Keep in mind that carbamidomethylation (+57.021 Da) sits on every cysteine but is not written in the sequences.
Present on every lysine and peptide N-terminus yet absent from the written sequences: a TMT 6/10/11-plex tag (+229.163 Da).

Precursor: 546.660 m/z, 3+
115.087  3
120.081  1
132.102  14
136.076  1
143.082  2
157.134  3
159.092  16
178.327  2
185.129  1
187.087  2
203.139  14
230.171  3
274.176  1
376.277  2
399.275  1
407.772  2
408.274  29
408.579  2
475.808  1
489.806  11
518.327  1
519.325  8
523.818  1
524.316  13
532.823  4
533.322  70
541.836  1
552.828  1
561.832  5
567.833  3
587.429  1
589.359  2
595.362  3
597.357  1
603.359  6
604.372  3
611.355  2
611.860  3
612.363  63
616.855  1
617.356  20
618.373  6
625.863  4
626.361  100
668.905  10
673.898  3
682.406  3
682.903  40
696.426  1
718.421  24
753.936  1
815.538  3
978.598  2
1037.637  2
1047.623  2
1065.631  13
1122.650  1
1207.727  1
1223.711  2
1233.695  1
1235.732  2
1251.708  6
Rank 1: KIDYSWIAAL (secure)
Calculated mass: 1636.9594 Da; Explained intensity: 72%; Bonds covered: 8 of 9; Taxon: Homo sapiens; Residues the ladder does not order: I2-D3
Ions assigned: int(AA-CO) at 115.087, y1 at 132.102, immonium Y at 136.076, int(AA) at 143.082, immonium W at 159.092, y2-H2O at 185.129, y2 at 203.139, intact tag at 230.171, y3 at 274.176, b3++ at 408.274, b4++ at 489.806, b5-H2O++ at 524.316, b5++ at 533.322, b1 at 587.429, b6-H2O++ at 617.356, b6++ at 626.361, b7-H2O++ at 673.898, b7++ at 682.903, b8++ at 718.421, b9++ at 753.936, b3 at 815.538, b4 at 978.598, a5 at 1037.637, b5-H2O at 1047.623, b5 at 1065.631, a6 at 1223.711, b6-H2O at 1233.695, b6 at 1251.708

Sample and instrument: The specimen is from Homo sapiens. The sample: material: cultured cells. The enzyme used for digestion was trypsin. The spectra come from Orbitrap Fusion Lumos, and fragmentation was by HCD.